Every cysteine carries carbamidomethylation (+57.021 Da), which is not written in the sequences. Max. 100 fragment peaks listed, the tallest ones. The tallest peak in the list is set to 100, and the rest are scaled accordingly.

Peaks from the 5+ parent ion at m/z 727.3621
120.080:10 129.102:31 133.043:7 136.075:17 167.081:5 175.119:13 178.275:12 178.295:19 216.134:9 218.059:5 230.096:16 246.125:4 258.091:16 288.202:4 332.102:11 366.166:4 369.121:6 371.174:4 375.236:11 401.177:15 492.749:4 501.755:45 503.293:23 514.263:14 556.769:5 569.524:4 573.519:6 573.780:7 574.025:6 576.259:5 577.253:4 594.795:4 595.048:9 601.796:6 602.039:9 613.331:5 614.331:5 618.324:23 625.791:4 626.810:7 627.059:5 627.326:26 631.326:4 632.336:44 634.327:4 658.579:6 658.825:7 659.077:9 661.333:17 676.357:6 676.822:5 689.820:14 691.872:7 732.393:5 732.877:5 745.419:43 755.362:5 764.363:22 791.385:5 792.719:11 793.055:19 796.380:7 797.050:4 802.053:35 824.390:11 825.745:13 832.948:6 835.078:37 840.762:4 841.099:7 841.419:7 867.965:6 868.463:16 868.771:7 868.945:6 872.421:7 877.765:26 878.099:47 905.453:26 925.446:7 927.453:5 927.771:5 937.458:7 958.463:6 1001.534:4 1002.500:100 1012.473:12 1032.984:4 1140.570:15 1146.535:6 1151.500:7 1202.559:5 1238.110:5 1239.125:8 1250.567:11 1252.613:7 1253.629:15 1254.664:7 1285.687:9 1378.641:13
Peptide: REDIFYTSKLPCTCHRPELVQPCLEQSLR
Probability: 99%
Not ruled out: none
Molecular formula: C156H250N46O48S3; Calculated mass: 3631.7698 Da; Bonds covered: 20 of 28; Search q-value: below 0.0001; Species: Mus musculus; Observed mass: 3631.774 Da; Order not shown by the fragments: R1-D3, P11-R16, P17-E18
Labelled peaks:
  120.080 imm F
  133.043 imm C(cam)
  136.075 imm Y
  175.119 y1
  216.134 internal SK
  230.096 internal PC-CO
  258.091 internal PC
  288.202 y2
  371.174 internal LPC
  375.236 y3
  401.177 b3
  492.749 y8-H2O 2+
  501.755 y8 2+
  503.293 y4
  514.263 b4
  556.769 y9-H2O 2+
  614.331 y5-H2O
  618.324 b10-H2O 2+
  627.326 b10 2+
  632.336 y5
  661.333 b5
  745.419 y6
  764.363 b18 3+
  802.053 b19 3+
  824.390 b6
  835.078 b20 3+
  877.765 b21 3+
  878.099 b21 3+ isotope
  905.453 y7
  925.446 b7
  1002.500 y8
  1012.473 b8
  1032.984 b16 2+
  1140.570 b9
  1202.559 b19 2+
  1238.110 y20-H2O 2+

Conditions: The biological source of the sample is Mus musculus. Recorded for this sample: material: chromatoid body from testis; genotype: Smg6 germ-cell conditional knockout (Ngn3-Cre); extract: DDX4 immunoprecipitation (chromatoid body isolation). The digesting enzyme was trypsin. These are HCD spectra acquired on LTQ Orbitrap Elite.